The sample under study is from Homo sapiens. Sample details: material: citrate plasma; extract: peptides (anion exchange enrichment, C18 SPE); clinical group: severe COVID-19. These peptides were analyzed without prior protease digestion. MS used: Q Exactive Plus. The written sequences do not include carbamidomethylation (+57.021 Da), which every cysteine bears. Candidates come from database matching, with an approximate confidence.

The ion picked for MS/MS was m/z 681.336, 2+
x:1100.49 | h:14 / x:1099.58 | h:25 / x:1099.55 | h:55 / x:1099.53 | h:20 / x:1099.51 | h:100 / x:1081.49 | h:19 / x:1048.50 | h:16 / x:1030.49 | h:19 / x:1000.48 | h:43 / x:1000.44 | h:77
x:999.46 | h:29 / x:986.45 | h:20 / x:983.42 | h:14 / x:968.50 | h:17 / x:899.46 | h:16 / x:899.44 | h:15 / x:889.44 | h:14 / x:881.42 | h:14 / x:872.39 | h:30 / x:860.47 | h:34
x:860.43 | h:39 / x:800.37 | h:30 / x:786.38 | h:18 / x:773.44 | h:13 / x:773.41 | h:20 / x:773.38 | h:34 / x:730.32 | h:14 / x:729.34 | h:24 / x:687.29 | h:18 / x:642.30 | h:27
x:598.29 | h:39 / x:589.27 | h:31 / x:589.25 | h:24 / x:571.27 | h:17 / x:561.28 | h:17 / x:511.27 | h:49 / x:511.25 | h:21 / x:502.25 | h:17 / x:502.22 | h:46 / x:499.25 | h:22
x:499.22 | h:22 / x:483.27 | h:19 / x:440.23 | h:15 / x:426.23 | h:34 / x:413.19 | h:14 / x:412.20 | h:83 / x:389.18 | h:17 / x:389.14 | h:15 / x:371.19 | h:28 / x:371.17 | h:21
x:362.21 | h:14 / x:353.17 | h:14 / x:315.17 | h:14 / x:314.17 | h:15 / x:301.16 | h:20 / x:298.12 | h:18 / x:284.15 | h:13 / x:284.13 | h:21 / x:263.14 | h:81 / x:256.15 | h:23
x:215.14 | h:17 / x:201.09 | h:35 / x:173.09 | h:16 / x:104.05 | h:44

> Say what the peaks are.
263.14 y2 | 362.21 y3 | 773.41 y6 | 860.43 y7 | 1048.50 y9 | 201.09 b2 | 314.17 b3 | 371.19 b4 | 502.22 b5 | 589.27 b6 | 872.39 b8 | 1000.44 b9 | 1099.53 b10 | 1030.49 y9-18 | 353.17 b4-18 | 571.27 b6-18 | 983.42 b9-17 | 1081.49 b10-18 | 173.09 a2 | 371.17 internal-SPW | 389.18 internal-IGMS | 412.20 internal-PWQ | 499.22 internal-SPWQ | 511.27 internal-PWQV | 642.30 internal-PWQVM | 104.05 imm. M

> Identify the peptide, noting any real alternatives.
AEIGMSPWQVML (confident)